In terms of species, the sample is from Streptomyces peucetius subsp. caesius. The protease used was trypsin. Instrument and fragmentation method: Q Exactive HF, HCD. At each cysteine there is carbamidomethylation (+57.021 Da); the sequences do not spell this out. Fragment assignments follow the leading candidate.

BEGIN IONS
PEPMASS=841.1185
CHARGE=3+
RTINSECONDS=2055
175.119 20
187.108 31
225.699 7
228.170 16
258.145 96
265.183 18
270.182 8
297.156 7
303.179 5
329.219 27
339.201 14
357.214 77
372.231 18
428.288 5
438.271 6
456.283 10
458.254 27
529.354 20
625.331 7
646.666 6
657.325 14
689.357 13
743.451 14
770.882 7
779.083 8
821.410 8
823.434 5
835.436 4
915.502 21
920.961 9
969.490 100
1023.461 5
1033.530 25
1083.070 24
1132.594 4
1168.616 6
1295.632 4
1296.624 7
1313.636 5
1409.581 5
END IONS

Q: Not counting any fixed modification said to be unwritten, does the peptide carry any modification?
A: No reportable modification.

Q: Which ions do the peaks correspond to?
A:
175.12: y1
529.35: y4
265.18: y4++
743.45: y6
372.23: y6++
915.50: y8
458.25: y8++
1313.64: y12
657.33: y12++
770.88: y15++
821.41: y16++
920.96: y18++
969.49: y19++
1033.53: y20++
1083.07: y21++
1132.59: y22++
779.08: y23+++
187.11: b2
258.15: b3
357.21: b4
456.28: b5
1295.63: y12-H2O
1296.62: y12-NH3
339.20: b4-H2O
438.27: b5-H2O
823.43: b18-H2O++
329.22: a4
428.29: a5
835.44: parent-NH3+++
228.17: internal VK
270.18: internal VAV
297.16: internal PAQ

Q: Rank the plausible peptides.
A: SVAVVKPAQTGVAPGEDGDVDVVRR
P(correct): 0.99
Not ruled out: none in contention